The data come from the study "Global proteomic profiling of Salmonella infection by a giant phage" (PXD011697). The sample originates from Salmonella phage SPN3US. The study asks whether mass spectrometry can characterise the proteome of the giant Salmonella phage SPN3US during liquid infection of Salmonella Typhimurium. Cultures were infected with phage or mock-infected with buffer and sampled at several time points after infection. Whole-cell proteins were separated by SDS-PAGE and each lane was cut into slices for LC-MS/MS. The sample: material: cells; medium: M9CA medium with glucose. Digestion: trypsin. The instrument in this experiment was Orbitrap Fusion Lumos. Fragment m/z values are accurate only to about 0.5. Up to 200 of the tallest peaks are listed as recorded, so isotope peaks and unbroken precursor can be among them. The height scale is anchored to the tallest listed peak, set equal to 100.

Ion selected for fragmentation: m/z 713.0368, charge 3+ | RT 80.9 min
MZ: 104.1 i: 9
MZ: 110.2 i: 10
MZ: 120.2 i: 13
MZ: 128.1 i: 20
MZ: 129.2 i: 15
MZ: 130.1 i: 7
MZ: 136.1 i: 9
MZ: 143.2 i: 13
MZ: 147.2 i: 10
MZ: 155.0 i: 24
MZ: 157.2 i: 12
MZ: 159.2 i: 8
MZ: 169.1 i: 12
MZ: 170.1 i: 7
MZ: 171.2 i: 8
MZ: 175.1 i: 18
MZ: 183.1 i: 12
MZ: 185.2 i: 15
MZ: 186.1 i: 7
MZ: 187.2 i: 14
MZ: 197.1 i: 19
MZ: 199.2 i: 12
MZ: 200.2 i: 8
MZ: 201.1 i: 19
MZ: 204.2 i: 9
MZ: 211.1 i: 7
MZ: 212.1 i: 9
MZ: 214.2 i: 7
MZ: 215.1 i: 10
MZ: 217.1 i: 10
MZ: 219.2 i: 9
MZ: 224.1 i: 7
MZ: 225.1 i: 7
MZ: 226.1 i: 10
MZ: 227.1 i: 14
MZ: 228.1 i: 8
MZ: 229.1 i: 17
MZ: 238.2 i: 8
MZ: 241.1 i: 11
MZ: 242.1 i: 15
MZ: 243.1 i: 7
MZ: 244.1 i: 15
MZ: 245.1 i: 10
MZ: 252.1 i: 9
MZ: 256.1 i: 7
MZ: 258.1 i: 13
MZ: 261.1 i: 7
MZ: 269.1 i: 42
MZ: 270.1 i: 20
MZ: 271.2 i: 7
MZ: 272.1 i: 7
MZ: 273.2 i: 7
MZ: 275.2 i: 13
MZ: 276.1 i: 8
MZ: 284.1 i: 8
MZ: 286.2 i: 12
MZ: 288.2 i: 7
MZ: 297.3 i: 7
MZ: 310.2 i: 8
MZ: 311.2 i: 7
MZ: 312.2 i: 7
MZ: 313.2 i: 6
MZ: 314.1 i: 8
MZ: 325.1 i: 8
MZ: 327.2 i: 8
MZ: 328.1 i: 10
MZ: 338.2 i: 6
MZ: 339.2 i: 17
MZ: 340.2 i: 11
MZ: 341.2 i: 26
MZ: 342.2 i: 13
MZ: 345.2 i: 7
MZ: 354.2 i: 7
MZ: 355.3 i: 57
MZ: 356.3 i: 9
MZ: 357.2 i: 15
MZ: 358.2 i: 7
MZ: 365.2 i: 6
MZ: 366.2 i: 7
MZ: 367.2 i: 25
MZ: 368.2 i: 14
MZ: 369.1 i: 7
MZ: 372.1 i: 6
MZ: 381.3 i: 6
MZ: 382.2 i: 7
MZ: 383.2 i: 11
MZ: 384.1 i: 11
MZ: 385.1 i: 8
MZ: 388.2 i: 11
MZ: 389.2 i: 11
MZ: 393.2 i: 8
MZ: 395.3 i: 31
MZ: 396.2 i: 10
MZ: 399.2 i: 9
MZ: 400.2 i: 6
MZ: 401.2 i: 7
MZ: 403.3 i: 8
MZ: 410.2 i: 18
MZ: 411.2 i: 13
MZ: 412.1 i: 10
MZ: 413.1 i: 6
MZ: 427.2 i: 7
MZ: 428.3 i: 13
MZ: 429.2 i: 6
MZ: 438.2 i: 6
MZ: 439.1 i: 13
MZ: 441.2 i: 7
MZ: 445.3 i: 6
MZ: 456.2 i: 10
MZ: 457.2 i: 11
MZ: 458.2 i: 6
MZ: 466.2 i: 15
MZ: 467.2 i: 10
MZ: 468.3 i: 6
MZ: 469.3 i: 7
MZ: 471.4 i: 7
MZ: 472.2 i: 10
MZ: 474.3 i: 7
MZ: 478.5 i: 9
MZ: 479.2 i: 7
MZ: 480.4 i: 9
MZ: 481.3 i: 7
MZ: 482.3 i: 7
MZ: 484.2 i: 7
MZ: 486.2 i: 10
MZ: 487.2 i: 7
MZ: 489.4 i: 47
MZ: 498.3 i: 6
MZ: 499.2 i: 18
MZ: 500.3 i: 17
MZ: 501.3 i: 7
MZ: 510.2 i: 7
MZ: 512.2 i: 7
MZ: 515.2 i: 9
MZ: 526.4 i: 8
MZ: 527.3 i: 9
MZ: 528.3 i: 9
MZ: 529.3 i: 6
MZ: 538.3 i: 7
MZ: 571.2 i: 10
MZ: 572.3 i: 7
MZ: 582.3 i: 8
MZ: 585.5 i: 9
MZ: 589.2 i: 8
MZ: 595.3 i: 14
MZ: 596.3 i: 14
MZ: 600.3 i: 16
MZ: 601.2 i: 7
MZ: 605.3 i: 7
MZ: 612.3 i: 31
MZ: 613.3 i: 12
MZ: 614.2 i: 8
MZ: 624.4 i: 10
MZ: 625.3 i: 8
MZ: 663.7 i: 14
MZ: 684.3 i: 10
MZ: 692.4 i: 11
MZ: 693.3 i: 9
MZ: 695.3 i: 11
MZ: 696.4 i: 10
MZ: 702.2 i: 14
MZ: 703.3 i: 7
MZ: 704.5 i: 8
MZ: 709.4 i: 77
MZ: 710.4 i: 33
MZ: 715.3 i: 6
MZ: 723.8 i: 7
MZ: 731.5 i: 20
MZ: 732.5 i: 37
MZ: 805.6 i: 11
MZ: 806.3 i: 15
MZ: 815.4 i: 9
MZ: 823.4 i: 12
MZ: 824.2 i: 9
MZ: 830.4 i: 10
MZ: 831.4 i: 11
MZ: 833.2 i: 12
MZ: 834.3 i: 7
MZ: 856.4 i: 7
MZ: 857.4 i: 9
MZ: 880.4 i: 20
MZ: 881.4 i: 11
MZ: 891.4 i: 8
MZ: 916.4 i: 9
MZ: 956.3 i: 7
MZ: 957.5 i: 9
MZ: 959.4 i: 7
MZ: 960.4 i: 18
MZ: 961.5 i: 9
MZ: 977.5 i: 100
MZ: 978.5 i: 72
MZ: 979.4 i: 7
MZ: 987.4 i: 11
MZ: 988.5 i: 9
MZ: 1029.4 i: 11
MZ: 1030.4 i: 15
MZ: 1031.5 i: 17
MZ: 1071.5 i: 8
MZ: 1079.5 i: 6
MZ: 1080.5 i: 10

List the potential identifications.
LDSEGAEMLTIPGNPPNLLR
Confidence in the match: 99%
Other possibilities: none found

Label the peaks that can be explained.
- y1, 175.1
- a2 or y3++, 201.1
- b2, 229.1
- y6++, 355.3
- y3-H2O, 383.2
- y3, 401.2
- y9++, 489.4
- y4-NH3, 498.3
- y4, 515.2
- y5-NH3, 595.3
- y11++, 596.3
- y5, 612.3
- y5 isotope, 613.3
- b7-H2O, 684.3
- y6-NH3, 692.4
- b7, 702.2
- b7 isotope, 703.3
- y6, 709.4
- y6 isotope, 710.4
- y7, 823.4
- b8, 833.2
- b8 isotope, 834.3
- y8, 880.4
- y8 isotope, 881.4
- y9-NH3, 960.4
- y9-NH3 isotope, 961.5
- y9, 977.5
- y9 isotope, 978.5

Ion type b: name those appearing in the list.
b2, b7 and b8.